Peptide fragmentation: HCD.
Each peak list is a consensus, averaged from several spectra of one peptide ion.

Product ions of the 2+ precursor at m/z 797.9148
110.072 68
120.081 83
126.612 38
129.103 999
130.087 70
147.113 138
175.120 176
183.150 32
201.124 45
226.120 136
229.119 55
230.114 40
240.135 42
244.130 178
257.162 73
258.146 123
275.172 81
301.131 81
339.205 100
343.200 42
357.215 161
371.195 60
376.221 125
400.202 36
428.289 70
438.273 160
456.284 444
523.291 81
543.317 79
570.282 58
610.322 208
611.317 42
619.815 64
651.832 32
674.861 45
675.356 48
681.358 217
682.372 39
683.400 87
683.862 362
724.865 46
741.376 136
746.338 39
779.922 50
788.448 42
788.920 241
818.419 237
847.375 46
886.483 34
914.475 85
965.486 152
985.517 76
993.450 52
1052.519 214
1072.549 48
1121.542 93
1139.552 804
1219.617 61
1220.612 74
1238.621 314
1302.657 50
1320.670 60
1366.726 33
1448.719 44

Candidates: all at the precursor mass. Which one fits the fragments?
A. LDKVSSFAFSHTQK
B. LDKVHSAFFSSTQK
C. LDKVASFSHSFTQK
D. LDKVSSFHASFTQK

LDKVSSFHASFTQK, choice D. Matches (b and y ions) = 22 for A, 19 for B, 21 for C and 27 for D.

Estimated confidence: 0.99
Ion assignments:
| m/z | ion |
|---|---|
| 110.07 | H immonium |
| 120.08 | F immonium |
| 129.10 | y1-H2O |
| 130.09 | y1-NH3 |
| 147.11 | y1 |
| 201.12 | a2 |
| 229.12 | b2 |
| 230.11 | internal-TQ |
| 244.13 | internal-DK |
| 257.16 | y2-H2O |
| 258.15 | y2-NH3 |
| 275.17 | y2 |
| 339.21 | b3-H2O |
| 343.20 | internal-DKV |
| 357.22 | b3 |
| 376.22 | y3 |
| 428.29 | a4 |
| 438.27 | b4-H2O |
| 456.28 | b4 |
| 523.29 | y4 |
| 543.32 | b5 |
| 570.28 | y10++ |
| 610.32 | y5 |
| 611.32 | y5 13C |
| 619.82 | y11++ |
| 651.83 | b12-H2O++ |
| 674.86 | y12-H2O++ |
| 675.36 | y12-H2O++ 13C |
| 681.36 | y6 |
| 682.37 | y6 13C |
| 683.86 | y12++ |
| 724.87 | b13++ |
| 741.38 | y13++ |
| 788.92 | p-H2O++ |
| 818.42 | y7 |
| 886.48 | a8 |
| 914.48 | b8 |
| 965.49 | y8 |
| 985.52 | b9 |
| 1052.52 | y9 |
| 1072.55 | b10 |
| 1121.54 | y10-H2O |
| 1139.55 | y10 |
| 1219.62 | b11 |
| 1220.61 | y11-H2O |
| 1238.62 | y11 |
| 1302.66 | b12-H2O |
| 1320.67 | b12 |
| 1366.73 | y12 |
| 1448.72 | b13 |